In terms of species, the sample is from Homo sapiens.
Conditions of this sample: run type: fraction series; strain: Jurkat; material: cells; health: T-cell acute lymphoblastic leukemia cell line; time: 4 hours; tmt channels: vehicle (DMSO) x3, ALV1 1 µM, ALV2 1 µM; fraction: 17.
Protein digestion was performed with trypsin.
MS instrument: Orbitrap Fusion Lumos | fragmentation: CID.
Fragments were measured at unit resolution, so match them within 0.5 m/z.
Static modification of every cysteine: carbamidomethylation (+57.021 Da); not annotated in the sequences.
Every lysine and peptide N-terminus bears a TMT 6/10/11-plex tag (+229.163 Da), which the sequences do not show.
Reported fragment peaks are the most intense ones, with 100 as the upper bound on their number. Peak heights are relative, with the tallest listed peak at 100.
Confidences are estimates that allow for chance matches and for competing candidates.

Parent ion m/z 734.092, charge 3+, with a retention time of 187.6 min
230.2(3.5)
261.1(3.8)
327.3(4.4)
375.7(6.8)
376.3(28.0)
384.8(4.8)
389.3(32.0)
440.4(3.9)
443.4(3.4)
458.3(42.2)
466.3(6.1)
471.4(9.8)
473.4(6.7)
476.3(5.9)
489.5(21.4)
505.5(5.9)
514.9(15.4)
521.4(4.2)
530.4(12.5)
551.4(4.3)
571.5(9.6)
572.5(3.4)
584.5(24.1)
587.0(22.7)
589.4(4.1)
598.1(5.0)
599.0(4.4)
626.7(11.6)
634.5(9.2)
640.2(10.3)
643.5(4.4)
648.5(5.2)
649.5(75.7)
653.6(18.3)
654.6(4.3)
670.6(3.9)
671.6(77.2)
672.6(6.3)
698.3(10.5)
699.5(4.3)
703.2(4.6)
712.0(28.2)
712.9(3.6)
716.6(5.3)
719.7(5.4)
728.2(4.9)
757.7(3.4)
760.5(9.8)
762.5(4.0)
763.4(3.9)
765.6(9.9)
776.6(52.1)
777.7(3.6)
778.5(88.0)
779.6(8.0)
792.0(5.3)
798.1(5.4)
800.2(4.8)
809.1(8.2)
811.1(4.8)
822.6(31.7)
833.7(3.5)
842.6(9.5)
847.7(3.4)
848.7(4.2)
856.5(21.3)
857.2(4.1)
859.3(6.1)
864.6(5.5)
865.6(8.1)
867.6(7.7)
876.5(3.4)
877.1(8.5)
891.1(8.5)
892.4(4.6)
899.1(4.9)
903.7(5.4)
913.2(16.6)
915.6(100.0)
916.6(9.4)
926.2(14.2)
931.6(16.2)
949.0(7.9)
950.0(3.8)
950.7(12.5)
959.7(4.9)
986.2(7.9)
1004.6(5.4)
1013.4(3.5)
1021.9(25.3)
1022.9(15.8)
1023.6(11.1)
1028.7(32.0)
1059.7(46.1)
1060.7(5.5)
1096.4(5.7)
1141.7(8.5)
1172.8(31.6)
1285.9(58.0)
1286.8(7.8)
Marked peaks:
y1: 376.3
a3: 443.4
y5^2: 458.3
b3: 471.4
y2: 489.5
y6^2: 514.9
b8^2: 530.4
y7^2: 571.5
b4: 584.5
b9^2: 587.0
y8-H2O^2: 626.7
b10-H2O^2 or y14^3: 634.5
y3: 649.5
b5-H2O: 653.6
b5-H2O M+1: 654.6
b5: 671.6
b5 M+1: 672.6
b11^2: 712.0
y4-H2O: 760.5
y10^2: 765.6
b12^2: 776.6
y4: 778.5
y4 M+1: 779.6
y11^2: 809.1
b13^2: 856.5
y12^2: 865.6
b14^2 or y13-H2O^2: 913.2
y5: 915.6
y5 M+1: 916.6
b7: 931.6
y14^2: 950.7
y6: 1028.7
b8: 1059.7
b8 M+1: 1060.7
y7: 1141.7
b9: 1172.8
b10: 1285.9
b10 M+1: 1286.8
Top candidate: AGLLSPYQILHECLK
Assignment confidence: near certain, 99%
PTMs: only the fixed ones; Monoisotopic mass: 2199.2491 Da; Explained intensity: 70%; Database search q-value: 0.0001; Protein: Microprocessor complex subunit DGCR8 (DGCR8, Q8WYQ5); Position in protein: 615-629